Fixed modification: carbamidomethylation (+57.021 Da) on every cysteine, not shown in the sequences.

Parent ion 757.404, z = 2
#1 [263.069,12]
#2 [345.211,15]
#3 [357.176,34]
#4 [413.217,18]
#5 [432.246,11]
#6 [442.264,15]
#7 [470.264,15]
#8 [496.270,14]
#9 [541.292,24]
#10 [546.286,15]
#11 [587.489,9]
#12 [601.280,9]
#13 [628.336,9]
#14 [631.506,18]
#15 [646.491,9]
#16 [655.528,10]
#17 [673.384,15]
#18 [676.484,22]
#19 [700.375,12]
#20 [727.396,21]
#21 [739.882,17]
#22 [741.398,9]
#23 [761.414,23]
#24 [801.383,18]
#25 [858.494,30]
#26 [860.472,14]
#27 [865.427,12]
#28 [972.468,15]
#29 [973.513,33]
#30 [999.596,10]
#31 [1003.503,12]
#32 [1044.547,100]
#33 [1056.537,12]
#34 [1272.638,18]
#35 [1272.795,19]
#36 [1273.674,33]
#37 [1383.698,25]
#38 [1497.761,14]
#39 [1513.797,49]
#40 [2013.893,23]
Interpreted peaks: 345.211 y3, 357.176 b3, 442.264 a4, 470.264 b4, 541.292 b5, 628.336 y12-NH3++, 741.398 y7-H2O, 858.494 y8, 973.513 y9, 1044.547 y10, 1272.638 y12, 1383.698 y13-NH3, 1513.797 p
Match: LQDIADVSEVVTPK [fairly confident, 90%]
Modifications: none | Explained intensity: 47% | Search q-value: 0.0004

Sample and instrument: The peptides result from digestion with trypsin. Analysis was carried out on timsTOF Pro.